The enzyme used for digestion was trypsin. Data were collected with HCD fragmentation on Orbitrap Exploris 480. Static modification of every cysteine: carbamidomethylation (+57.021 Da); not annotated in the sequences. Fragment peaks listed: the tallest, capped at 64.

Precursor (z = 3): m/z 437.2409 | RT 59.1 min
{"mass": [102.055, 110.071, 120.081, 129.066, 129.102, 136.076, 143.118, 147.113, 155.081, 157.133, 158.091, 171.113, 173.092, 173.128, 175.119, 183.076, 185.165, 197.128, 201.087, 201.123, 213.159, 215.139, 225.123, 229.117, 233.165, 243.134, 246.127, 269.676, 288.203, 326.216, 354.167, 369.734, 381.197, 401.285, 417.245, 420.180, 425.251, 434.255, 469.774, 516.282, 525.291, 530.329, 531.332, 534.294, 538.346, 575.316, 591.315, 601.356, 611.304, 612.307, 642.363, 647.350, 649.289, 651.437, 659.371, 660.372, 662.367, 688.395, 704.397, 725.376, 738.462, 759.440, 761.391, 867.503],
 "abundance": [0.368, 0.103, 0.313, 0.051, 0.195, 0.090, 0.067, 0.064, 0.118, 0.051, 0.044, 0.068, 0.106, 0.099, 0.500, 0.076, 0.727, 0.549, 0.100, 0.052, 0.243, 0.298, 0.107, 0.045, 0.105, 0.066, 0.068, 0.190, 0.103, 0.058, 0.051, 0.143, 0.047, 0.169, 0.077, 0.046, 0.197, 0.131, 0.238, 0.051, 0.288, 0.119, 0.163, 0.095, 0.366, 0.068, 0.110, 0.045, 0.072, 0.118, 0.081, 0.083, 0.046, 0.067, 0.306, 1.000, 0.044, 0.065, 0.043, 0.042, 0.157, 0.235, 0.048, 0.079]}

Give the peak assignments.
ion	m/z
a1	102.06
H immonium	110.07
y1-NH3	158.09
y1	175.12
a2	215.14
b2-H2O	225.12
b2	243.13
y4++	269.68
y2	288.20
y5++	326.22
b3-H2O	354.17
y6++	369.73
y3	401.29
y7-H2O++	425.25
y7++	434.26
y8++	469.77
y9-H2O++	525.29
y9++	534.29
y4	538.35
y6	738.46
y7	867.50

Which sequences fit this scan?
ELEAESIHIIR [99%]

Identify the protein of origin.
Sulfate adenylyltransferase subunit 2 (cysD, Q8AAQ0, Bacteroides thetaiotaomicron), residues 11 to 21 (shared; other genes: 3).